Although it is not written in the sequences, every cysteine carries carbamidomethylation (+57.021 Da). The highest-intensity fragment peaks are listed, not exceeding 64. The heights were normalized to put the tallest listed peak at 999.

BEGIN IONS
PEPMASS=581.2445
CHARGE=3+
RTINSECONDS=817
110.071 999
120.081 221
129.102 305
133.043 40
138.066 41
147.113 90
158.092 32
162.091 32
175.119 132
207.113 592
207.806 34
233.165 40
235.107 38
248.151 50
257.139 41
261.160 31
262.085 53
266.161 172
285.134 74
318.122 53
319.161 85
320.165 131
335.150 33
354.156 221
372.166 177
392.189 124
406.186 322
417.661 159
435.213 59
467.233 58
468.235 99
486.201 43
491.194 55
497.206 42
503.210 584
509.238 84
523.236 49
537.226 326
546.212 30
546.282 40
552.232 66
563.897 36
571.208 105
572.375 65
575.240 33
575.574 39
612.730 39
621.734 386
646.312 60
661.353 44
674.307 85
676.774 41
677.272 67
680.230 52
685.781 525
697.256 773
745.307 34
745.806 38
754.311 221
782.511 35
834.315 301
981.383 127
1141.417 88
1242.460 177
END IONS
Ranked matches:
#1 SFHKTCFHCMACR (99%)
Calculated mass: 1740.7105 Da | Precursor error: +0.6 ppm | Backbone bonds with an ion: 12 of 12 | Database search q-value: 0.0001 | Taxon: Homo sapiens
Matched peaks: 110.071 imm(H), 120.081 imm(F), 133.043 imm(C(cam)), 158.092 y1-NH3, 175.119 y1, 207.113 a2, 235.107 b2, 257.139 internal FH-CO, 262.085 internal TC, 266.161 internal HK, 285.134 internal FH, 318.122 y2-NH3, 335.150 y2, 354.156 b3-H2O, 372.166 b3, 406.186 y3, 417.661 y6²⁺, 491.194 y7²⁺, 503.210 y11³⁺, 523.236 b8²⁺, 537.226 y4, 546.212 internal TCFH, 552.232 y12³⁺, 571.208 y8²⁺, 575.240 parent-H2O³⁺, 575.574 parent-H2O³⁺ 13C, 612.730 y9-H2O²⁺, 621.734 y9²⁺, 676.774 y10-H2O²⁺, 677.272 y10-NH3²⁺, 680.230 y5-NH3, 685.781 y10²⁺, 697.256 y5, 745.307 y11-H2O²⁺, 745.806 y11-H2O²⁺ 13C, 754.311 y11²⁺, 834.315 y6, 981.383 y7, 1141.417 y8, 1242.460 y9

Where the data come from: Sampled organism(s): Homo sapiens. The sample: material: right atrium biopsy; clinical group: mitral valve regurgitation; fraction: 5. enzyme=trypsin. Recorded with HCD fragmentation (instrument: Q Exactive).